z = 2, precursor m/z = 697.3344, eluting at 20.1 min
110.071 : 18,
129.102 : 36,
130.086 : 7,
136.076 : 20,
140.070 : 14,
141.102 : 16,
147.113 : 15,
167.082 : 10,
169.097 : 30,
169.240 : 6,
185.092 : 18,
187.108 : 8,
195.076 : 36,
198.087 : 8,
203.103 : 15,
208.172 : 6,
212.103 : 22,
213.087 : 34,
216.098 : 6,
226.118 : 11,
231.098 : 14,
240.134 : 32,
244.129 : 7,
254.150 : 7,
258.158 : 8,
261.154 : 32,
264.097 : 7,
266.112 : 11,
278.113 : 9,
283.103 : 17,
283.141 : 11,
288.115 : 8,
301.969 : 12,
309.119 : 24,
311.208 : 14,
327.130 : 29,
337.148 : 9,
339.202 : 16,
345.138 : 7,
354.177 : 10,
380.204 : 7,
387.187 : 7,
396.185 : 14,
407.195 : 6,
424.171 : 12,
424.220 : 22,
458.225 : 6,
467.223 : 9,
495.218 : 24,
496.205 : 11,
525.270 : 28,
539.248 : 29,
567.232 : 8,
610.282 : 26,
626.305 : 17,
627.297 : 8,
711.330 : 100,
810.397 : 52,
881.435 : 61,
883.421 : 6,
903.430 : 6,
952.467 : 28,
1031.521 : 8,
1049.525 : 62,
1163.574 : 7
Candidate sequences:
- ETNPAAVTADYNK: very strong, 99%
Modifications: none
Calculated monoisotopic mass: 1392.6521 Da
Cleavages seen: 11 of 12
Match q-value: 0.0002
Order not shown by the fragments: E1-T2
Marked peaks: {"129.102": "y1-H2O+", "130.086": "y1-NH3+", "136.076": "imm Y", "141.102": "int PA-CO", "147.113": "y1+", "169.097": "int PA", "198.087": "int TN-H2O", "203.103": "a2+", "212.103": "int NP", "213.087": "b2-H2O+", "216.098": "int TN", "231.098": "b2+", "240.134": "int PAA", "244.129": "y2-NH3+", "261.154": "y2+", "278.113": "int YN", "283.141": "int NPA", "327.130": "b3-H2O+", "339.202": "int PAAV", "345.138": "b3+", "354.177": "int NPAA", "387.187": "int VTAD", "407.195": "y3-NH3+", "424.220": "y3+", "495.218": "b5-H2O+", "496.205": "b5-NH3+", "525.270": "y10++", "539.248": "y4+", "567.232": "b6-NH3+", "610.282": "y5+", "711.330": "y6+", "810.397": "y7+", "881.435": "y8+", "952.467": "y9+", "1031.521": "y10-H2O+", "1049.525": "y10+", "1163.574": "y11+"}

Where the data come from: Protease for the digest: trypsin. The mass spectrometer used was Q Exactive, with HCD as the fragmentation method.